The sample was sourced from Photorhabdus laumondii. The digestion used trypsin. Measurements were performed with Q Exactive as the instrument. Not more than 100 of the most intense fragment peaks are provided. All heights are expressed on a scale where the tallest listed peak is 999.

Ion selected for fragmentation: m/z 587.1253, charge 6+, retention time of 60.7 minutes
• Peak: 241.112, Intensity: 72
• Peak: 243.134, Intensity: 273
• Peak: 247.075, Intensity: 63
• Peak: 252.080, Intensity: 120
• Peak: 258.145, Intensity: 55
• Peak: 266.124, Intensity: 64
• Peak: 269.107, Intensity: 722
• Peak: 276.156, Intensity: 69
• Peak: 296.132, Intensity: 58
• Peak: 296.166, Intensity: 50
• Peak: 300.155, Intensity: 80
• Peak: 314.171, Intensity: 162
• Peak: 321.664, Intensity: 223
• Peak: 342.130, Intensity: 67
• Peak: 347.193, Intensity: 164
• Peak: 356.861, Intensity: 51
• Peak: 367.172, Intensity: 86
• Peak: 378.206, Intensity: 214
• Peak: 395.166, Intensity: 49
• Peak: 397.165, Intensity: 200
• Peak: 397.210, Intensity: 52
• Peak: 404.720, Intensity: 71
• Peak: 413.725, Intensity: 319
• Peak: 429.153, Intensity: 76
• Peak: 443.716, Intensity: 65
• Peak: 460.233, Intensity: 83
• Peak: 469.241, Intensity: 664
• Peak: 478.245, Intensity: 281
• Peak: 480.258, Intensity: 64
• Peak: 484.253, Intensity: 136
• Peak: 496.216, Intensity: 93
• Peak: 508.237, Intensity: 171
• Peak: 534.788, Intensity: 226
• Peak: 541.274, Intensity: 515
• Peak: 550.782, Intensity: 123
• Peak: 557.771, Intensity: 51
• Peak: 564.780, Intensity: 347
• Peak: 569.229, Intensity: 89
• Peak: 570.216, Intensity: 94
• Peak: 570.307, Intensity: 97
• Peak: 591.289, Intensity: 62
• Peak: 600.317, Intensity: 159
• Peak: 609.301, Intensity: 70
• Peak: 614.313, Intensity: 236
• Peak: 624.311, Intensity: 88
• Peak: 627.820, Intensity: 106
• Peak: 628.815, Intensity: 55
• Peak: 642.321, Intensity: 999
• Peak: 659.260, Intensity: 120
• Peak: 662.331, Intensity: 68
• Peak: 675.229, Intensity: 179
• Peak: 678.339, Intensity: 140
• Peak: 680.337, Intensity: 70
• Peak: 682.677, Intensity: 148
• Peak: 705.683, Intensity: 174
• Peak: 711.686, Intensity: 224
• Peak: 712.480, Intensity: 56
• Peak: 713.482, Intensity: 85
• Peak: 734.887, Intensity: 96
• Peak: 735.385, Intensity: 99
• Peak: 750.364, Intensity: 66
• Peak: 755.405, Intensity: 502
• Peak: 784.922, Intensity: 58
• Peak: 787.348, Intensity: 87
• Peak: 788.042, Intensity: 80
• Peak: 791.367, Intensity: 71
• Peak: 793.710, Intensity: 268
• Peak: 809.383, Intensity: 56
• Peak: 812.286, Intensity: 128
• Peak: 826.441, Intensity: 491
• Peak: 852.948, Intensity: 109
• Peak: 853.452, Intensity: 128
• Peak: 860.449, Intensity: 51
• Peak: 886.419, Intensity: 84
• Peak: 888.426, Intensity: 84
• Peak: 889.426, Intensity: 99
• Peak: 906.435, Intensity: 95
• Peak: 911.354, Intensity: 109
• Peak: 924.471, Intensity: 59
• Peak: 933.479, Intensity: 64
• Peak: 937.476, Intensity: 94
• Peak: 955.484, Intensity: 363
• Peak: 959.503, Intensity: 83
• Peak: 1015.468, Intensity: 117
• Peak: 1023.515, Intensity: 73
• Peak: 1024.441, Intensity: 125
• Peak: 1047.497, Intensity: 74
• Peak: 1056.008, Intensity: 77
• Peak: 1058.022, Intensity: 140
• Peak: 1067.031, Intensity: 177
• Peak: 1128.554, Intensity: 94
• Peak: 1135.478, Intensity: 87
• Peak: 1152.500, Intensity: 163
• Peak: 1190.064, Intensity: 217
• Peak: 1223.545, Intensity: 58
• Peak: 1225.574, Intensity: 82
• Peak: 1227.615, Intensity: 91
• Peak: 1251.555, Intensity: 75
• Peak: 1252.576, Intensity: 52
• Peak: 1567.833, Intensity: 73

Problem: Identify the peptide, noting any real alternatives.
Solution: MHQFDKVELVQIVHPDESMDALEALTGHAEK [almost certain]

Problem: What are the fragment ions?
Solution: y2+ at 276.156, y3+ at 347.193, y4+ at 484.253, y5+ at 541.274, y6+ at 642.321, y6++ at 321.664, y7+ at 755.405, y7++ at 378.206, y8+ at 826.441, y8++ at 413.725, y9+ at 955.484, y9++ at 478.245, y10++ at 534.788, y10+++ at 356.861, y11++ at 570.307, y12++ at 627.820, b2+ at 269.107, b3+ at 397.165, b5+ at 659.260, b7+ at 886.419, b7++ at 443.716, b8+ at 1015.468, b8++ at 508.237, b9+ at 1128.554, b9++ at 564.780, b10+ at 1227.615, b10++ at 614.313, b11++ at 678.339, b12++ at 734.887, b13+ at 1567.833, b14++ at 852.948, b17++ at 1023.515, b17+++ at 682.677, b18++ at 1067.031, b18+++ at 711.686, b20++ at 1190.064, b20+++ at 793.710, b21++ at 1225.574, y2-H2O+ at 258.145, y6-H2O+ at 624.311, y8-H2O++ at 404.720, y9-H2O+ at 937.476, y9-H2O++ at 469.241, b18-H2O++ at 1058.022, a2+ at 241.112, int. EL at 243.134, int. MD at 247.075, int. HQ at 266.124, int. TGH at 296.132, int. ALE-H2O at 296.166, int. DAL at 300.155, int. ALE at 314.171, int. PDE at 342.130, int. TGHA at 367.172, int. GHAE at 395.166, int. PDESMD at 675.229, b12++ isotope at 735.385, b14++ isotope at 853.452

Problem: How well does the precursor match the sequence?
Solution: The calculated m/z equals 587.1242; accordingly, the error equals +1.8 ppm.

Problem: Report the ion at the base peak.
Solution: m/z: 642.321 | Ion: y6+ | Description: the last 6 residues (TGHAEK), charge 1+